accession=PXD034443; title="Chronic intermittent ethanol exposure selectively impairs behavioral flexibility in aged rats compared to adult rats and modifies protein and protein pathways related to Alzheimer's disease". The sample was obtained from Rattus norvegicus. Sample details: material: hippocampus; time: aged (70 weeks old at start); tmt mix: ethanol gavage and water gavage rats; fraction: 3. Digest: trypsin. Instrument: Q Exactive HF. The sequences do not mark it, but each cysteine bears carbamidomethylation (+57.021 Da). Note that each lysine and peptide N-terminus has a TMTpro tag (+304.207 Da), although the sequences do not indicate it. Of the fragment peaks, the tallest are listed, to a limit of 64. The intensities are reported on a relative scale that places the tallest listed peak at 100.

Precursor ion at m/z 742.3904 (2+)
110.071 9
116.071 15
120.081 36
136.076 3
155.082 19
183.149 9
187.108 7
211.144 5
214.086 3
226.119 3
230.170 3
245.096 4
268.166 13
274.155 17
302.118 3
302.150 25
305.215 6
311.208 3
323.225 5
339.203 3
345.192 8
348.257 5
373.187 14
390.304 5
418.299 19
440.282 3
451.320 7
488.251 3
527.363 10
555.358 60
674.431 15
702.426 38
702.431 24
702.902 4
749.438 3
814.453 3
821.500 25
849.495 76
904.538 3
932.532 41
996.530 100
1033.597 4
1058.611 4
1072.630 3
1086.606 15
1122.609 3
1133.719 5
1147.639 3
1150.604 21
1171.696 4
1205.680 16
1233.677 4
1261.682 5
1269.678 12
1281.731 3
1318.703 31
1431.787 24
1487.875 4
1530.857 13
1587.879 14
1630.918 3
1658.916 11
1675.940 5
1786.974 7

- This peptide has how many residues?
  10 residues long.

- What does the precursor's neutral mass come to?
  The m/z less the proton mass (1.00728), all multiplied by 2, is 1482.766 Da.

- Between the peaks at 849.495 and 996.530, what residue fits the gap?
  Difference 147.035, in line with methionine (M) with oxidation (residue mass 147.035).

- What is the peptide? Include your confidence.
  LHFFM(+15.99)PGFAP
Confidence: confident, 99%
Next best: none

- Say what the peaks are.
  110.071 immonium H
116.071 y1
120.081 immonium F
155.082 PG internal
187.108 y2
245.096 M(+15.99)P internal
302.118 M(+15.99)PG internal
302.150 PGF internal
305.215 cleaved tag
373.187 y4-H2O
390.304 a1
418.299 b1
488.251 y5
527.363 a2
555.358 b2
674.431 a3
702.426 b3
821.500 a4
849.495 b4
932.532 b5-CH4SO
996.530 b5
1086.606 b7-CH4SO
1122.609 a7
1150.604 b7
1233.677 b8-CH4SO

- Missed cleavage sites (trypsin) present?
  Count: 0.